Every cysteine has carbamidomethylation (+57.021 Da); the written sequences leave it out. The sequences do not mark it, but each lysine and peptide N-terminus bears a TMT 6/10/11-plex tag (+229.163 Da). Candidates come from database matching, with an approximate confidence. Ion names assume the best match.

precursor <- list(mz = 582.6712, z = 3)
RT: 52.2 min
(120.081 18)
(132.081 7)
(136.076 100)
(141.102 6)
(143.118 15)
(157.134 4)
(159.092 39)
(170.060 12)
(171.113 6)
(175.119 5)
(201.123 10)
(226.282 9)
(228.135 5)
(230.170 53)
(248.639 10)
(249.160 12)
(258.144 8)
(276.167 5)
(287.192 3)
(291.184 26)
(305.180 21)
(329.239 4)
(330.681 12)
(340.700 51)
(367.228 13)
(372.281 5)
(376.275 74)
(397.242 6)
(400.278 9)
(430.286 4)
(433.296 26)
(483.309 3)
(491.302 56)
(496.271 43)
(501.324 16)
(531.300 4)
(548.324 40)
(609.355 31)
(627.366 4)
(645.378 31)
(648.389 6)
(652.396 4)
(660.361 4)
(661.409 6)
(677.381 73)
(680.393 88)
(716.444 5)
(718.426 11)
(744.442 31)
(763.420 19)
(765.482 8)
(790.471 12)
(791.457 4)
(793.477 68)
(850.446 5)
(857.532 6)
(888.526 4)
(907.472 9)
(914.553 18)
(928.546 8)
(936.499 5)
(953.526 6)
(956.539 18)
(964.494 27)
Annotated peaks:
mz,ion
136.076,imm(Y)
159.092,imm(W)
230.170,intact tag
248.639,b2^2
305.180,b3^2
330.681,y3-NH3^2
340.700,b4^2
367.228,b1
376.275,y1
397.242,b5^2
491.302,y2
496.271,b2
609.355,b3
652.396,a4
660.361,y3-NH3
677.381,y3
680.393,b4
765.482,a5
790.471,y4
793.477,b5
928.546,a6
936.499,y5-NH3
953.526,y5
956.539,b6
Proposed sequence: HEIALYIWDK [99%]
Modified residues: only the fixed ones
Calculated mass: 1744.9918 Da
Mass error: -0.0 ppm
Bond coverage: 9 of 9
Precursor neutral mass: 1744.992 Da
Order not shown by the fragments: none

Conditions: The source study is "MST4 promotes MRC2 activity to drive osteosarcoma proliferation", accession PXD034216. Origin (species): Homo sapiens. Recorded for this sample: strain: SaOS-2; material: osteosarcoma cells; tmt mix: MST4 overexpression and empty vector control, three replicates each. Cleavage enzyme: trypsin. Fragmentation by HCD; spectra measured on Orbitrap Fusion.